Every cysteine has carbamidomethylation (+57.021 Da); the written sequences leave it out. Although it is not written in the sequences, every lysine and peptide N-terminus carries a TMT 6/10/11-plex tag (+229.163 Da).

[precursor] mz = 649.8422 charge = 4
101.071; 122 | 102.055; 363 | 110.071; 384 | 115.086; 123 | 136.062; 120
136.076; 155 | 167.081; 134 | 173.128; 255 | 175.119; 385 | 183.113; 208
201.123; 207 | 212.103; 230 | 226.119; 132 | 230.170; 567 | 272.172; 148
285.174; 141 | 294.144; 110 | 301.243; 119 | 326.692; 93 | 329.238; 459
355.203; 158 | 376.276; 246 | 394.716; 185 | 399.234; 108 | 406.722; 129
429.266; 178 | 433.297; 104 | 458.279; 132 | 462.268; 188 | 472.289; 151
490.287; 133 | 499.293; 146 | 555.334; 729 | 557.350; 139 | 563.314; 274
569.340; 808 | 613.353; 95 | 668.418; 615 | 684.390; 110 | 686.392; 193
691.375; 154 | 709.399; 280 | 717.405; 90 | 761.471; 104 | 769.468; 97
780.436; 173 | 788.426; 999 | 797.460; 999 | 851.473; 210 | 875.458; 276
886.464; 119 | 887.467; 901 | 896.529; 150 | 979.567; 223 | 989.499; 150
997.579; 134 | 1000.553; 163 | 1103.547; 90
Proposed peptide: VPEIEVTVEGPNNNSPQTSTVR
Probability correct: 99%
Other possibilities: n/a
Elemental formula: C107[13C]4H183N30[15N]O40 | Monoisotopic mass: 2595.3343 Da | Backbone bonds with an ion: 14 of 21 | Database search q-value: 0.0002 | Observed mass: 2595.340 Da | Order not fixed by the main ion series: P2-E3, V8-N12, S19-V21
Peak labels: 101.071 -> Q immonium; 102.055 -> E immonium; 173.128 -> VT-CO internal; 175.119 -> y1; 183.113 -> VT-H2O internal; 201.123 -> VT internal; 212.103 -> PN internal; 226.119 -> PQ internal; 230.170 -> whole tag; 301.243 -> a1; 329.238 -> b1; 394.716 -> y7++; 462.268 -> y4; 555.334 -> b3; 563.314 -> y5; 668.418 -> b4; 691.375 -> y6; 769.468 -> a5; 788.426 -> y7; 797.460 -> b5; 875.458 -> y8; 896.529 -> b6; 979.567 -> b7-H2O; 989.499 -> y9; 997.579 -> b7; 1103.547 -> y10

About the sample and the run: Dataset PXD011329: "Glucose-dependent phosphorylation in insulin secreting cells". The biological material was derived from Rattus norvegicus. Conditions of this sample: strain: INS-1E; material: cell lysate; medium: Krebs-Ringer bicarbonate HEPES buffer; extract: TiO2 phosphopeptide-enriched; multiplexed conditions: high glucose 16.7 mM and low glucose 2.5 mM at 5, 30 and 60 min. Digestion: trypsin. Which instrument? LTQ Orbitrap Elite.